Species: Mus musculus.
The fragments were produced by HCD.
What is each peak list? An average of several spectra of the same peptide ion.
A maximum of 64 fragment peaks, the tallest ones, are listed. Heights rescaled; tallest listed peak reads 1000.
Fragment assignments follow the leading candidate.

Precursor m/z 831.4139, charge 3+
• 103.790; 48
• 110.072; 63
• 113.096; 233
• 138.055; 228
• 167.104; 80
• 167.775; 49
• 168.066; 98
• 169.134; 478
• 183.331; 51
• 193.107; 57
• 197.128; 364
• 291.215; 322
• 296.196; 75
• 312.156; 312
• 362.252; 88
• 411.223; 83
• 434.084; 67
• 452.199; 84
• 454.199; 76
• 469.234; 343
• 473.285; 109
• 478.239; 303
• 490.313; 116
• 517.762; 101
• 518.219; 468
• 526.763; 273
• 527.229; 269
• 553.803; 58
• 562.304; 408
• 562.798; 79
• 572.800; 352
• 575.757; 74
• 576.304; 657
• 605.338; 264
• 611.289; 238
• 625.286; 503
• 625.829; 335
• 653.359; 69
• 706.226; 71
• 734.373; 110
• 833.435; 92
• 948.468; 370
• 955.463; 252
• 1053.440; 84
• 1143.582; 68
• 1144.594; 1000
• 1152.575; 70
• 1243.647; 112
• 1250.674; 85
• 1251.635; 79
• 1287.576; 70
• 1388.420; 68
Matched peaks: y1 +K[iTRAQ4plex] at 291.215 | y2 +A at 362.252 | y3 +Q at 490.313 | y4 +D at 605.338 | y5 +E at 734.373 | y6 +V at 833.435 | y7 +D at 948.468 | y9 +PV at 1144.594 | y9^2+ at 572.800 | y10 +V at 1243.647 | b8 at 1053.440 | b8^2+ at 527.229 | b9^2+ +P at 575.757 | b10^2+ +V at 625.286 | y3-NH3 at 473.285 | b5-H2O at 653.359 | b7-H2O^2+ at 454.199 | b8-H3PO4 at 955.463 | b8-H3PO4^2+ at 478.239 | b8-H2O^2+ at 518.219 | b9-H3PO4^2+ at 526.763 | b10-H3PO4^2+ at 576.304 | b11-H3PO4 at 1250.674 | b11-H3PO4^2+ at 625.829 | internal PV-CO at 169.134 | internal PV at 197.128 | internal PVV at 296.196 | internal PVD at 312.156 | internal VPVD at 411.223
Top hit: [iTRAQ4plex]-GREPSS[Phospho]SQPVVPVDVEDQAK[iTRAQ4plex], probability 0.40; alternatively [iTRAQ4plex]-GREPS[Phospho]SSQPVVPVDVEDQAK[iTRAQ4plex], probability 0.35; alternatively [iTRAQ4plex]-GREPSSS[Phospho]QPVVPVDVEDQAK[iTRAQ4plex], probability 0.25
The fragments leave the site open.
Species: Mus musculus